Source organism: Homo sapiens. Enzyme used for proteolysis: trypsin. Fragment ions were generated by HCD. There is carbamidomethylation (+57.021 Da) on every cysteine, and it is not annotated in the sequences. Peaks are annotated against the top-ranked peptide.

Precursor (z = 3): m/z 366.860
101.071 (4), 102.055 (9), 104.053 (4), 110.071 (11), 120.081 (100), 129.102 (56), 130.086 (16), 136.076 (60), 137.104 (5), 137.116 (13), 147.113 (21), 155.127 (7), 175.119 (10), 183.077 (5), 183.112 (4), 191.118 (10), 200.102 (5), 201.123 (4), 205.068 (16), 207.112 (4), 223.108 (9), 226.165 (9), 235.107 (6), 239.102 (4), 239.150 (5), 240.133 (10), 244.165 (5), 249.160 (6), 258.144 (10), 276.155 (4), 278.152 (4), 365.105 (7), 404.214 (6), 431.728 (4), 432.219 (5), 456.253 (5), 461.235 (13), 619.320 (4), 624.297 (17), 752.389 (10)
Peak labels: 147.113 -> y_1 | 276.155 -> y_2 | 404.214 -> y_4 | 461.235 -> y_5 | 624.297 -> y_6 | 752.389 -> y_7 | 129.102 -> y_1-H2O | 130.086 -> y_1-NH3 | 258.144 -> y_2-H2O | 431.728 -> y_8-H2O 2+ | 432.219 -> y_8-NH3 2+ | 191.118 -> a_2 | 200.102 -> internal AQ | 101.071 -> Imm-Q | 102.055 -> Imm-E | 120.081 -> Imm-F | 136.076 -> Imm-Y
Match: FAQKYGGAEK (confident)
Molecular formula: C50H75N13O15
Share of listed intensity explained: 69%
Cleavages seen: 6 of 9
Protein: Cysteine and glycine-rich protein 2 (CSRP2, Q16527)
Protein's organism: Homo sapiens
Measured neutral mass: 1097.558 Da